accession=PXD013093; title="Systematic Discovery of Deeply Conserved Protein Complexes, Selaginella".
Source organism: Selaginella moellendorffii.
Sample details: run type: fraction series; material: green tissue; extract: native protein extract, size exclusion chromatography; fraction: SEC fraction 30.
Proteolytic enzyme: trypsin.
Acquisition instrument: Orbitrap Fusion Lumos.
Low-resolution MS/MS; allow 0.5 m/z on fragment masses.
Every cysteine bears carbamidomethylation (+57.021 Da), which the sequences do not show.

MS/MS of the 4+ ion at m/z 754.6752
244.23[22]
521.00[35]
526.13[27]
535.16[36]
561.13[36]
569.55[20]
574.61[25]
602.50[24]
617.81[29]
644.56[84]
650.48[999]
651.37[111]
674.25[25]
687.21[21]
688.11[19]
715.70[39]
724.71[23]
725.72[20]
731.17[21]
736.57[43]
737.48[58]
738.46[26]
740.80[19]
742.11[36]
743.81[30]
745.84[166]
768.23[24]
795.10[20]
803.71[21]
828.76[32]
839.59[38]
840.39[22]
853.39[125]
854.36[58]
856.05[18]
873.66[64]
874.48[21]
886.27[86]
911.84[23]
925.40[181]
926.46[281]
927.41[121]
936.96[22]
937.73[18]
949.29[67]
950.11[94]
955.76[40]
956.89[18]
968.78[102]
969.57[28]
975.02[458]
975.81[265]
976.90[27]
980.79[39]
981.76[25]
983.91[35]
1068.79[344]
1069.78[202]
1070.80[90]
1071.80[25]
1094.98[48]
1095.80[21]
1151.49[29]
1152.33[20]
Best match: IGDITKPETLPPAFDGVHSLVILTSAVPK (high, 99%)
Modifications: none
Precursor mass error: +0.8 ppm
Intensity explained: 49%
Bonds covered: 7 of 28
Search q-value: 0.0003
Residues whose order the peaks leave open: I1-T9, P12-V21, T24-V27, P28-K29
Peak annotations:
244.23[22] "y2"
521.00[35] "unassigned"
526.13[27] "unassigned"
535.16[36] "unassigned"
561.13[36] "unassigned"
569.55[20] "unassigned"
574.61[25] "unassigned"
602.50[24] "y6"
617.81[29] "unassigned"
644.56[84] "unassigned"
650.48[999] "y19 3+"
651.37[111] "unassigned"
674.25[25] "unassigned"
687.21[21] "unassigned"
688.11[19] "unassigned"
715.70[39] "y7"
724.71[23] "unassigned"
725.72[20] "unassigned"
731.17[21] "unassigned"
736.57[43] "unassigned"
737.48[58] "unassigned"
738.46[26] "unassigned"
740.80[19] "unassigned"
742.11[36] "unassigned"
743.81[30] "unassigned"
745.84[166] "unassigned"
768.23[24] "unassigned"
795.10[20] "unassigned"
803.71[21] "unassigned"
828.76[32] "y8"
839.59[38] "unassigned"
840.39[22] "unassigned"
853.39[125] "unassigned"
854.36[58] "unassigned"
856.05[18] "unassigned"
873.66[64] "unassigned"
874.48[21] "unassigned"
886.27[86] "unassigned"
911.84[23] "unassigned"
925.40[181] "unassigned"
926.46[281] "y18 2+"
927.41[121] "unassigned"
936.96[22] "unassigned"
937.73[18] "unassigned"
949.29[67] "unassigned"
950.11[94] "unassigned"
955.76[40] "b9"
956.89[18] "b9 isotope"
968.78[102] "unassigned"
969.57[28] "unassigned"
975.02[458] "y19 2+"
975.81[265] "unassigned"
976.90[27] "unassigned"
980.79[39] "unassigned"
981.76[25] "unassigned"
983.91[35] "unassigned"
1068.79[344] "b10"
1069.78[202] "b10 isotope"
1070.80[90] "unassigned"
1071.80[25] "unassigned"
1094.98[48] "b21 2+"
1095.80[21] "unassigned"
1151.49[29] "b22 2+"
1152.33[20] "unassigned"